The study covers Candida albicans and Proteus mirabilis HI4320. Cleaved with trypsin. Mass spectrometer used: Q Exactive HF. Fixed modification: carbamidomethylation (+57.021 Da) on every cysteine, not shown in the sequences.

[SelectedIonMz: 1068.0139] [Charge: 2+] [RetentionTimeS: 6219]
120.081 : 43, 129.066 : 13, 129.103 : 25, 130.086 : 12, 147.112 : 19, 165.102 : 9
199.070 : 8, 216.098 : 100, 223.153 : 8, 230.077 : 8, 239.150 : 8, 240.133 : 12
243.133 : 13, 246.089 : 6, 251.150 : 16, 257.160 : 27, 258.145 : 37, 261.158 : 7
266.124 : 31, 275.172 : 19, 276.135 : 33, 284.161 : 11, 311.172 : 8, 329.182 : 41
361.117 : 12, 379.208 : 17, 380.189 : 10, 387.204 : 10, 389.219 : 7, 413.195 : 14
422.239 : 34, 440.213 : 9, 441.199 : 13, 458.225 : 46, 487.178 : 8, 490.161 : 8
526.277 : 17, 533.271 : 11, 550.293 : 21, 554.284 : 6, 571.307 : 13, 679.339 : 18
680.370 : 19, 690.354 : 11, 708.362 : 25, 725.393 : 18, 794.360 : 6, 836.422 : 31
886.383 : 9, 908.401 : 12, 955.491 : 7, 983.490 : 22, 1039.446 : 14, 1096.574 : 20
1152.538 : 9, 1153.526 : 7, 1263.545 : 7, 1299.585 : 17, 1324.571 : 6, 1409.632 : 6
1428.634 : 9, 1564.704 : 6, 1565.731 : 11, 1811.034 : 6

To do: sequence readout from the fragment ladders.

The precursor's neutral mass is 2134.013 Da, given m/z 1068.0139 and charge 2+.

With water plus a proton (19.018) as the starting point, the y ladder from the C-terminus reads:
y1 147.112: +128.094 = K
y2 275.172: +128.060 = Q
y3 422.239: +147.067 = F
y4 550.293: +128.054 = Q
y5 679.339: +129.046 = E
y6 794.360: +115.021 = D
y7 908.401: +114.041 = N
y8 1039.446: +131.045 = M
y9 1152.538: +113.092 = L/I
y(n) 1564.704: +412.166 = a gap that this step does not resolve
The last y ion falls 570.32 short of MH+, which corresponds to a gap that this step does not resolve

b series read N-terminus first; origin at a proton (1.007):
b2 216.098: +215.091 = a gap that fits N + T, or Q + S (order open)
b3 329.182: +113.084 = L/I
b4 458.225: +129.043 = E
b5 571.307: +113.082 = L/I
b6 708.362: +137.055 = H
b7 836.422: +128.060 = Q
b8 983.490: +147.068 = F
b9 1096.574: +113.084 = L/I

Reading, N- to C-terminus: <215.091>LELHQFLMNDEQFQK (unresolved stretches are given as masses). Mass does not tell L from I, so L stands for either.

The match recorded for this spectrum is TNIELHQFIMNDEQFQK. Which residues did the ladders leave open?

- TN: calculated 215.091, observed 215.091
Its calculated mass is 2134.015 Da, and the precursor gives 2134.013.

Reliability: firm, 99%
Peak identities:
120.081: F immonium
129.103: y1-H2O
130.086: y1-NH3
147.112: y1
199.070: b2-NH3
216.098: b2
223.153: int LH-CO
230.077: int ND
243.133: int IE
246.089: int MN
251.150: int LH
257.160: y2-H2O
258.145: y2-NH3
261.158: int FI
266.124: int HQ
275.172: y2
276.135: int QF
311.172: b3-H2O
329.182: b3
361.117: int MND
379.208: int LHQ
380.189: int ELH
389.219: int QFI
413.195: int HQF
422.239: y3
440.213: b4-H2O
441.199: b4-NH3
458.225: b4
487.178: int NDEQ
490.161: int MNDE
526.277: int LHQF
533.271: y4-NH3
550.293: y4
554.284: b5-NH3
571.307: b5
679.339: y5
680.370: a6
690.354: b6-H2O
708.362: b6
794.360: y6
836.422: b7
908.401: y7
955.491: a8
983.490: b8
1039.446: y8
1096.574: b9
1152.538: y9
1299.585: y10
1409.632: y11-H2O
1564.704: y12